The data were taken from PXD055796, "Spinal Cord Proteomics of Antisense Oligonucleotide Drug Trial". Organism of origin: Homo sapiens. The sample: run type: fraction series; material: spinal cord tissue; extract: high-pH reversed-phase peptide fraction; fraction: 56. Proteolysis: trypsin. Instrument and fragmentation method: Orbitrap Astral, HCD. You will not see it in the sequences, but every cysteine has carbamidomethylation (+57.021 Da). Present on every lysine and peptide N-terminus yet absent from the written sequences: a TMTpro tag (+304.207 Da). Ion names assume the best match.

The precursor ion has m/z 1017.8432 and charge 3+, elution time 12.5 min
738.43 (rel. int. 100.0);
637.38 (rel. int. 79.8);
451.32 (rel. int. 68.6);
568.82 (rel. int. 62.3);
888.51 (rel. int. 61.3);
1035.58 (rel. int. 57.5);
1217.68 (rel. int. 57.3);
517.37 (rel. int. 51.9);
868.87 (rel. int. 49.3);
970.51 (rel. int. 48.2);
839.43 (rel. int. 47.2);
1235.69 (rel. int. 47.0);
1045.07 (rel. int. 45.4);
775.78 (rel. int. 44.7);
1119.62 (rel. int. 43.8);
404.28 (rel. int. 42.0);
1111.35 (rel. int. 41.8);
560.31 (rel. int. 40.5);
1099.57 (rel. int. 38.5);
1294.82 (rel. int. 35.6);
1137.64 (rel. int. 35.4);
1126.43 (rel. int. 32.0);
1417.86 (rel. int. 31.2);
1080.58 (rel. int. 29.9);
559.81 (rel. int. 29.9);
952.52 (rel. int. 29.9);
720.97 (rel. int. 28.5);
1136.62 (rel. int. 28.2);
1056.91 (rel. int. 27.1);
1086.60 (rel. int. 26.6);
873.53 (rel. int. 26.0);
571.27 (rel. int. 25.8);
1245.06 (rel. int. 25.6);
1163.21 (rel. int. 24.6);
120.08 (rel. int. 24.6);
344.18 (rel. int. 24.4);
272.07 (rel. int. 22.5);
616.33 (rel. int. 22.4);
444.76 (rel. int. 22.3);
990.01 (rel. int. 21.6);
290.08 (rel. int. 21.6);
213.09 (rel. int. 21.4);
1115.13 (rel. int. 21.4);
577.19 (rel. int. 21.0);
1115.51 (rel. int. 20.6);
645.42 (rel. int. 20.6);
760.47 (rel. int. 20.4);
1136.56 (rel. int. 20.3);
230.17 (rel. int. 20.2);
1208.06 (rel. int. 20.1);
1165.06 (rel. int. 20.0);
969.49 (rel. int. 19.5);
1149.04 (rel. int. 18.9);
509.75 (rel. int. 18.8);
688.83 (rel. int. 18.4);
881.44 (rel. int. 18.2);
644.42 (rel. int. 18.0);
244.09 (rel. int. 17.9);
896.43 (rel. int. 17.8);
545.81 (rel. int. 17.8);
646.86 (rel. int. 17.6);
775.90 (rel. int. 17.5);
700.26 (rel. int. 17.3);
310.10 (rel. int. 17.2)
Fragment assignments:
mz,ion
738.43,y4
637.38,y3
451.32,y1
888.51,b5
1035.58,b6
1217.68,b8-H2O
517.37,b2
970.51,y6
1235.69,b8
404.28,b1
1099.57,y7
952.52,y6-H2O
1136.62,b7
120.08,Imm-F
344.18,int(LET)
645.42,b3
Best candidate: VIQNEFTVGEECELETMTGEK, 99%
Chemical formula: C118[13C]14H213N27[15N]4O46S2 | Precursor error: +0.1 ppm | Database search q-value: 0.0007 | Order not shown by the fragments: N4-E5, G9-L14, T16-M17, G19-E20